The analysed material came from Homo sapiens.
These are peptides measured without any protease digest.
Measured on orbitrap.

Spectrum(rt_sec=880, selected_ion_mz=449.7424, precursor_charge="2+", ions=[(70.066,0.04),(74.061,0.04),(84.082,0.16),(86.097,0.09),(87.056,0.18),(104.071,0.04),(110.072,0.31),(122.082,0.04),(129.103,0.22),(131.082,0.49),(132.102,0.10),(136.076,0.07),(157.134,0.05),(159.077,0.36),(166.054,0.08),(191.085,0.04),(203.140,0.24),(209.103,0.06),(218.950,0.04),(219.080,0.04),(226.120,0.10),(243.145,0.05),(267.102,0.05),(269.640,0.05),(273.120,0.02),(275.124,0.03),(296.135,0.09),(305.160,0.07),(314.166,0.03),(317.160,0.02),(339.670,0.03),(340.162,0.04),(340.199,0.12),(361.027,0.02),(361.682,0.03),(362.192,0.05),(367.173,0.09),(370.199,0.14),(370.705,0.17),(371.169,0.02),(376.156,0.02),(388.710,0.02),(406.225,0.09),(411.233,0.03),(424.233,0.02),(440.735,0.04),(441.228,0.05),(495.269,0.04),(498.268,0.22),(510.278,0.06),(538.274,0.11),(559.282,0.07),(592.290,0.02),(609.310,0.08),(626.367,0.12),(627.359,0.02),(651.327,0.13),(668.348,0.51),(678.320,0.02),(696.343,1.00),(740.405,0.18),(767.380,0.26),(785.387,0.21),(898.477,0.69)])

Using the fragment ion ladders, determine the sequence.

Charge 2+ and m/z 449.7424 put the neutral mass of the precursor at 897.470 Da.

y ions: C-terminus first, starting mass water plus a proton (19.018):
y1 132.102: +113.084 = L/I
y2 203.140: +71.038 = A
y3 340.199: +137.059 = H
y4 411.233: +71.034 = A
y5 498.268: +87.035 = S
y6 626.367: +128.099 = K
y7 740.405: +114.038 = N
From the last y ion up to MH+: 158.07 = a gap, perhaps A + S, or G + T

b ions, from the N-terminus, starting at a proton (1.007):
b2 159.077: +158.070 = a gap, perhaps A + S, or G + T
b3 273.120: +114.043 = N
b(n) 559.282: +286.162 = an unread stretch
b(n) 696.343: +137.061 = H
b(n) 767.380: +71.037 = A
How far from the last b ion to MH+ minus water? 113.09 = L/I

That gives {158.070}NKSAHAL; these steps do not settle the rest. L = Leu or Ile.

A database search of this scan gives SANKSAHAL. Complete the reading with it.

158.070 = SA (calculated 158.069)
The whole peptide comes to 897.467 Da, against 897.470 measured.

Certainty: very high
Fragment ions: 84.082 imm K-17, 86.097 imm L/I, 87.056 imm N, 110.072 imm H, 131.082 a2, 132.102 y1, 159.077 b2, 203.140 y2, 209.103 int AH, 243.145 int NK, 273.120 b3, 296.135 int SAH, 339.670 b7-18(2+), 340.162 b7-17(2+), 340.199 y3, 362.192 y7-17(2+), 367.173 int SAHA, 370.705 y7(2+), 406.225 y8(2+), 411.233 y4, 424.233 int KSAH, 440.735 prec-18(2+), 441.228 prec-17(2+), 498.268 y5, 559.282 b6, 626.367 y6, 668.348 a7, 696.343 b7, 740.405 y7, 767.380 b8, 898.477 prec